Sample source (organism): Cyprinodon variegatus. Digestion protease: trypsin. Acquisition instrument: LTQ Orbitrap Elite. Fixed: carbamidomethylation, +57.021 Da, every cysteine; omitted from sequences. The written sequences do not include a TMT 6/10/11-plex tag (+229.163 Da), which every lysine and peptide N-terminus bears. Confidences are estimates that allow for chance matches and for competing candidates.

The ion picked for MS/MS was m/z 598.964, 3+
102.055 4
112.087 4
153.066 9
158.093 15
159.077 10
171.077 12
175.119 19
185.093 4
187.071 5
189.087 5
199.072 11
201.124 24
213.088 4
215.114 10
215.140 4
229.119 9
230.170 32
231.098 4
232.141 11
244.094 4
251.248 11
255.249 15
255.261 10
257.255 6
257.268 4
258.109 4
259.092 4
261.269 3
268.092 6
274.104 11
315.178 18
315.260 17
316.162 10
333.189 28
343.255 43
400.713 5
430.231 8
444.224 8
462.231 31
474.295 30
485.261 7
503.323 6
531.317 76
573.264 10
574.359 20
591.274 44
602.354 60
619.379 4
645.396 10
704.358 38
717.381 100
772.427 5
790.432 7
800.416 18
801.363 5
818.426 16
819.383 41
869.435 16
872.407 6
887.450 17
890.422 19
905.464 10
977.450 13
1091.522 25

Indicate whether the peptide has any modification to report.
No, none.

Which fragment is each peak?
y1 +R at 175.119 | y2 +G at 232.141 | y3 +T at 333.189 | y4 +E at 462.231 | y5 +E at 591.274 | y6 +L at 704.358 | y7 +D at 819.383 | y8 +A at 890.422 | y9 +S at 977.450 | b1 +I at 343.255 | b2 +M at 474.295 | b3 +G at 531.317 | b4 +A at 602.354 | b5 +D at 717.381 | b6 +T at 818.426 | b7 +S at 905.464 | b9 +AD at 1091.522 | y1-NH3 at 158.093 | y2-NH3 at 215.114 | y3-H2O at 315.178 | y3-NH3 at 316.162 | y4-H2O at 444.224 | y5-H2O at 573.264 | y8-H2O at 872.407 | b6-H2O at 800.416 | b7-H2O at 887.450 | a1 at 315.260 | a3 at 503.323 | a4 at 574.359 | a6 at 790.432 | SA internal at 159.077 | TS-H2O internal at 171.077 | AD internal at 187.071 | TS internal at 189.087 | DL-CO internal at 201.124 | ET-H2O internal at 213.088 | DL internal at 229.119 | ET internal at 231.098 | GAD internal at 244.094 | EE internal at 259.092 | SAD internal at 274.104 | E immonium at 102.055 | R-NH3 immonium at 112.087 | intact tag at 230.170

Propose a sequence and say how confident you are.
IMGADTSADLEETGR, confident, 99%

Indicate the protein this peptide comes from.
ATP synthase subunit alpha (A0A3Q2G3Z7), residues 58 to 72; it is shared, with other genes numbering 2.

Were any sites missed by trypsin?
Count: 0.

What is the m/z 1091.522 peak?
At m/z 1091.522: b9, corresponding to the first 9 residues (IMGADTSAD), charge 1+.